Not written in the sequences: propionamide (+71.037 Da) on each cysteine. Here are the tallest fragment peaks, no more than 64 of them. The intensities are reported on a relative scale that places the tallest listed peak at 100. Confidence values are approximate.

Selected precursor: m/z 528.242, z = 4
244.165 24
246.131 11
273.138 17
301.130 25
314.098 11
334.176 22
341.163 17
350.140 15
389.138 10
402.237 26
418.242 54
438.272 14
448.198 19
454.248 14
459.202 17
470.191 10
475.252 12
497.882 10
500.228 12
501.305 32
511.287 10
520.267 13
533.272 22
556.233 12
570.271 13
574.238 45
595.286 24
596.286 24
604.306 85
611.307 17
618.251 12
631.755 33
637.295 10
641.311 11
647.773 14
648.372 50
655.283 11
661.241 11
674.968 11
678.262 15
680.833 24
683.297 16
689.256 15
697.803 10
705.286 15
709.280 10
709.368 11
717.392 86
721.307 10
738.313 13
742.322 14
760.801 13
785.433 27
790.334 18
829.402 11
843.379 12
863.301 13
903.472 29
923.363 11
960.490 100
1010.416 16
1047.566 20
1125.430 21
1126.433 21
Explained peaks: y2 = 244.165, y4 = 402.237, y5 = 501.305, y10²⁺ = 611.307, y16³⁺ = 637.295, y6 = 648.372, b17³⁺ = 655.283, y7 = 785.433, y9 = 1047.566
ID: AEDSGEYHCVYHFVSAPK - very strong, 99%
Modifications: only the fixed ones | Chemical formula: C94H132N24O30S | Calculated mass: 2108.9262 Da | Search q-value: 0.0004 | From protein: Neuroplastin (NPTN, Q9Y639) | Protein positions: 210-227 | Taxon: Homo sapiens | Measured neutral mass: 2108.939 Da | Order not shown by the fragments: A1-E2, D3-H8, V10-Y11, S15-A16

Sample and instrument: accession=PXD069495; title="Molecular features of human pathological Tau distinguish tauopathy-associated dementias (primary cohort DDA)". Material from Homo sapiens was analysed. Peptides were produced with trypsin as the protease. Acquisition was done on timsTOF Pro.